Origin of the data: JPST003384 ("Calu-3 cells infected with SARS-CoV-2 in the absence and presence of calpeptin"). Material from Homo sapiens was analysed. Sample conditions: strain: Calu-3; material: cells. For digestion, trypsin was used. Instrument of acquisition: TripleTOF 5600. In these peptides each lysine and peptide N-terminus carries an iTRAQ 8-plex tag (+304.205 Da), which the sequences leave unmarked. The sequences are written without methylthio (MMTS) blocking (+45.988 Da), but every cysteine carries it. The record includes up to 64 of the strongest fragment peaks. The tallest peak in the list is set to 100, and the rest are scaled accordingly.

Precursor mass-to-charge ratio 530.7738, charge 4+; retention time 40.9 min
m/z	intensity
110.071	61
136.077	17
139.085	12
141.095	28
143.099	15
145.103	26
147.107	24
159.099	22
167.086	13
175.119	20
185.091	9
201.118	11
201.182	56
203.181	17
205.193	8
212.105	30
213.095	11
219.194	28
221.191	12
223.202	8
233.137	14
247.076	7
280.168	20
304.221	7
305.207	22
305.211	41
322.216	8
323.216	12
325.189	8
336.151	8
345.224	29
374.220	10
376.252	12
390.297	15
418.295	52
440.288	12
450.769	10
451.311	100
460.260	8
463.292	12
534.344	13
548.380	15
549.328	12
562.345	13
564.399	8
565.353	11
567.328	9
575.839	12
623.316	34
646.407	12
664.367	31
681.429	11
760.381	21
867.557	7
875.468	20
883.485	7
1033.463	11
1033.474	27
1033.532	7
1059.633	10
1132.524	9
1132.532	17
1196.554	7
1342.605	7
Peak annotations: 175.119 y1, 345.224 y3, 460.260 y4, 623.316 y5, 760.381 y6, 1033.474 y9, 1132.532 y10, 418.295 b1, 549.328 b2, 664.367 b3, 875.468 b5, 390.297 a1, 325.189 internal-PNI, 110.071 immonium H, 136.077 immonium Y, 305.211 whole tag
Match: IMDPNIVGSEHYDVAR - near certain
Precursor error: -0.7 ppm
Intensity explained: 35%
Bonds covered: 11 of 15
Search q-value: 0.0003
Protein's organism: Homo sapiens